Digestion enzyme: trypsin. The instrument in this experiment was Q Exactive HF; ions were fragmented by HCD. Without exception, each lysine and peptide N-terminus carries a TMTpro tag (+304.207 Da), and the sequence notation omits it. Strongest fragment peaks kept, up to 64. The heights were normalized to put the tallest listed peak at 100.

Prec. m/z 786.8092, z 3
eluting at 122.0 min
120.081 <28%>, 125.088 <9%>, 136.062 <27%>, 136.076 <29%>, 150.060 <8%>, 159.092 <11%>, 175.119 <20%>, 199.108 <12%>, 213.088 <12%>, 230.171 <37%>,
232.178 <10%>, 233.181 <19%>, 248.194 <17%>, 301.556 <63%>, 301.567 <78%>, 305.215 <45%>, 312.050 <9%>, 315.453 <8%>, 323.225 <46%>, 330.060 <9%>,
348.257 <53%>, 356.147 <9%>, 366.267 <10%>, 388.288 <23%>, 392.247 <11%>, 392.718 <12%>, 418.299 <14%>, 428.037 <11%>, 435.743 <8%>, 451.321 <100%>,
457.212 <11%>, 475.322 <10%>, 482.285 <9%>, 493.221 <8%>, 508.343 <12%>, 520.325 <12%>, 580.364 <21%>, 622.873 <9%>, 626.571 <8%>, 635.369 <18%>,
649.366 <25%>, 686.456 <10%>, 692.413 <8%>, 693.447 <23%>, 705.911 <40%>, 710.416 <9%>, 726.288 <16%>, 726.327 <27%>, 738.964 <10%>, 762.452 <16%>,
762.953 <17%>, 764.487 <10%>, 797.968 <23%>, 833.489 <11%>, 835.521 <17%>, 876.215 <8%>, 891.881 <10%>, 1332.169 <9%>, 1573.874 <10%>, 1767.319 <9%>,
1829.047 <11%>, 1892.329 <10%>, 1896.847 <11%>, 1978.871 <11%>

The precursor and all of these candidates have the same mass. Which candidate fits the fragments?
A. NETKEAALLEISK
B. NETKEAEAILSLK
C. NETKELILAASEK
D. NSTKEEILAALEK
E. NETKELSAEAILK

Choice D, NSTKEEILAALEK.

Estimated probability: 98%
Annotation:
| m/z | ion |
|---|---|
| 451.321 | y1+ |
| 580.364 | y2+ |
| 693.447 | y3+ |
| 764.487 | y4+ |
| 835.521 | y5+ |
| 520.325 | b4++ |
| 649.366 | b6++ |
| 705.911 | b7++ |
| 762.452 | b8++ |
| 797.968 | b9++ |
| 833.489 | b10++ |
| 305.215 | cleaved tag |
| 762.953 | b8++ M+1 |